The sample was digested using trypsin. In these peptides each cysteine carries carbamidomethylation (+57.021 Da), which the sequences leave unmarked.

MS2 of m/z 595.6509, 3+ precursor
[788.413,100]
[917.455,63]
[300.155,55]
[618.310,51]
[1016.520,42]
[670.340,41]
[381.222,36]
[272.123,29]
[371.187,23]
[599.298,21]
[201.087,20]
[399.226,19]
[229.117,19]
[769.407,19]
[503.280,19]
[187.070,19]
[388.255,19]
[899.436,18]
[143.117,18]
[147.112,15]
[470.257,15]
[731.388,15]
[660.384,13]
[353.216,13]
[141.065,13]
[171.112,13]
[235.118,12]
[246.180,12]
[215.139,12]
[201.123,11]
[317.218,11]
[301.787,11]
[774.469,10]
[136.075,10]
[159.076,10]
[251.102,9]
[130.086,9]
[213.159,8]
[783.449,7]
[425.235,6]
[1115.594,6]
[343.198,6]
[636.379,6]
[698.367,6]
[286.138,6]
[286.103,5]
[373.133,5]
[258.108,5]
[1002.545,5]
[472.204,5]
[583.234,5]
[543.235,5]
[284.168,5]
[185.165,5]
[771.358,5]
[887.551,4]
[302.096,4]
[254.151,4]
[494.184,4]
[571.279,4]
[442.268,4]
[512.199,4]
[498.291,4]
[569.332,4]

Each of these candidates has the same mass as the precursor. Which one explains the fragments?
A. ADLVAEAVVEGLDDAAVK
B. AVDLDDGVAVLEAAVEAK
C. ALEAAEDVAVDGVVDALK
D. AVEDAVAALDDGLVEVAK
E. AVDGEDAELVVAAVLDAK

It is A, ADLVAEAVVEGLDDAAVK. Count of matched b and y ions: 18 for A, 4 for B, 1 for C, 4 for D and 4 for E.

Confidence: 90%
Fragment matches: {"y1-NH3": 130.086, "VA-CO internal": 143.117, "y1": 147.112, "a2": 159.076, "VA internal": 171.112, "LV-CO internal": 185.165, "b2": 187.070, "AE internal": 201.087, "DL-CO internal": 201.123, "LV internal": 213.159, "DL internal": 229.117, "y2": 246.180, "DAA internal": 258.108, "AEA internal": 272.123, "VEG internal": 286.138, "b3": 300.155, "DDA internal": 302.096, "y3": 317.218, "DDAA internal": 373.133, "y4": 388.255, "b4": 399.226, "a5": 442.268, "b5": 470.257, "y5": 503.280, "b6": 599.298, "y6": 618.310, "b7": 670.340, "y7": 731.388, "b8": 769.407, "y8": 788.413, "y9-H2O": 899.436, "y9": 917.455, "y10": 1016.520, "y11": 1115.594}